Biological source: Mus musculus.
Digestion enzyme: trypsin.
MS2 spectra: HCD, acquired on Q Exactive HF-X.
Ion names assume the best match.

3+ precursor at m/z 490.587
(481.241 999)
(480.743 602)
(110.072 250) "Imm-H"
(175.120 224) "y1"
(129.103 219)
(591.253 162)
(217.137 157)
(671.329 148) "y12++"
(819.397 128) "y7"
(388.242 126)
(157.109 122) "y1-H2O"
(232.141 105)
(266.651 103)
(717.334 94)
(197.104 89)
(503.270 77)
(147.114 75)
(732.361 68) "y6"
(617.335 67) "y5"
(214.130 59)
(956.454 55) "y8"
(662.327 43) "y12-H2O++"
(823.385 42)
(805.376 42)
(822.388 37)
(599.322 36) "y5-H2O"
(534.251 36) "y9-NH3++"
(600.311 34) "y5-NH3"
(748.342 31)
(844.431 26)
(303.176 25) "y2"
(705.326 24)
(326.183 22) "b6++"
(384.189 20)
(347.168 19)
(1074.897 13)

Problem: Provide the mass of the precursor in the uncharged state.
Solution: Applying (m/z − 1.00728) × 3 yields 1468.739 Da.

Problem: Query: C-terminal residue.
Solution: Arginine [R].

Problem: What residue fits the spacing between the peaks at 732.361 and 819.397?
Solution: A gap of 87.036 fits serine (S), residue mass 87.032.

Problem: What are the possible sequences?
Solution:
1) KGSLQHSDQSVQR | 99%